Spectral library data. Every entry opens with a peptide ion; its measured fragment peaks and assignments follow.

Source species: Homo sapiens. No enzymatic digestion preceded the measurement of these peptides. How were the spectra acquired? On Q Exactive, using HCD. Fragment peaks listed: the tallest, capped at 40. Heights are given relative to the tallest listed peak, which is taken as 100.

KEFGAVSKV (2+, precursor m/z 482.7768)
70.0659 4
72.0815 43 imm V
84.0814 44 imm K-NH3
86.0971 21
101.1077 5 a1
102.0554 4 imm E
104.0711 4
116.0709 11
118.0864 6 y1
129.1024 100
132.1021 14
198.1237 4
203.1029 6
216.1343 25
231.0980 4
240.1340 13 b2-H2O
246.1816 10 y2
258.1447 5 b2
333.2119 9 y3
424.7299 5
433.2422 15
442.2744 6
450.2314 5
473.7727 5 parent-H2O++
474.2644 19 parent-NH3++
516.2465 4 b5-NH3
533.2745 5 b5
551.3250 7
560.3396 5 y6
632.3419 15 b6
701.3594 4 b7-H2O
707.4085 19 y7
714.3239 7
719.3713 17 b7
732.3375 10
733.3947 5
763.3719 4
831.4026 4
836.4509 15 y8
847.4723 5 b8
Match probability: 0.99

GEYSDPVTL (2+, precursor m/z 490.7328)
70.0659 56 imm P
72.0815 42 imm V
74.0608 33 imm T
84.0450 10 imm E-H2O
84.0813 7
86.0970 100 imm L/I
101.0714 9
102.0554 14 imm E
104.0710 9
110.0716 9
113.0600 10
120.0809 19
122.0814 12
129.1024 11
132.1020 57 y1
136.0757 34 imm Y
141.0658 13
159.0765 27 a2
169.1336 15 int(PV-CO)
173.0922 12
183.1493 11
187.0714 28 b2
187.1441 8
197.1287 13 int(PV)
201.0871 10
213.1234 32
215.1393 13 y2-H2O
233.1496 72 y2
270.1446 12
290.1599 10
298.1759 8 int(PVT)
355.2239 10
366.1298 8 int(YSD)
429.2711 7 y4
552.1925 7 b5
571.3568 14
655.3177 8
737.4312 15
748.3137 12 b7
781.4919 9
Match probability: 0.99

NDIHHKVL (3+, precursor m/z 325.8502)
70.0295 14
70.0659 10
72.0815 24 imm V
84.0450 8
84.0813 15 imm K-NH3
86.0970 87 imm L/I
87.0559 31 a1
88.0399 27 imm D
102.0554 9
110.0716 17 imm H
126.0550 14
129.1025 18
132.1020 19 y1
154.0499 16
171.0762 15
189.0870 41
201.1235 6
217.0814 10
231.1704 7 y2
276.1573 10
285.1600 7
290.8369 9
300.1680 10
300.4970 15
306.1714 34
314.5002 13
317.1951 24 y5++
322.1853 50
365.7032 7
370.2149 7
373.7368 12 y6++
377.7021 9
378.7274 100
386.7068 13
393.6984 18
414.7025 8
431.2531 7 y7++
434.2439 14
443.2489 41
496.3236 8 y4
Match probability: 0.99

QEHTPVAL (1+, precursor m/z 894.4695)
110.0715 12 imm H
129.1022 7
197.1290 12 int(PV)
227.1145 9
239.1137 22 int(HT)
340.2588 15
377.1577 11
378.1402 13
395.1673 32 b3
396.1507 27
399.2605 42 y4
433.1842 6
434.1744 16
450.2108 6
451.1938 16
452.1886 10
460.1923 14
461.1813 6
468.2214 7 a4
478.2057 36 b4-H2O
479.1892 65 b4-NH3
496.2154 100 b4
500.3080 12 y5
548.3174 12
570.3381 23
570.8392 11
581.3057 7
619.3546 17 y6-H2O
637.3651 21 y6
670.3756 13
674.3220 8 b6-H2O
675.3090 16 b6-NH3
692.3339 13 b6
745.3617 15 b7-H2O
746.3549 9
763.3718 19 b7
858.4467 20
859.4341 22
876.4566 65 parent-H2O
877.4470 50 parent-NH3
Match probability: 0.99

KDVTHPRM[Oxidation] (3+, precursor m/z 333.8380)
70.0659 10 imm P
72.0815 14 imm V
74.0607 4 imm T
84.0451 5
84.0814 100 imm K-NH3
86.0970 14
104.0711 5
110.0716 47 imm H
111.0556 4
122.0813 4
129.1024 22
132.1022 4
178.1083 4 y3-CH4SO++
187.1078 14 int(DV-CO)
210.1071 11 y3++
215.1031 6 int(DV)
216.1131 7
216.6148 8
227.1025 4 b2-NH3
254.1611 7 int(PR)
268.6449 19
277.1582 6
278.6363 8 y4++
282.6426 6 b5-NH3++
306.8311 23
312.5061 5 parent-CH4SO+++
322.1578 6 y2
328.1634 26 parent-NH3+++
329.1577 7 y5++
355.2088 24 y3-CH4SO
378.6942 4 y6++
401.1964 6 y3-H2O
404.2089 10 y7-CH4SO++
409.2079 5
419.2071 41 y3
427.2031 5 y7-H2O++
436.2070 17 y7++
556.2673 5 y4
593.3158 4 y5-CH4SO
657.3121 6 y5
Match probability: 0.90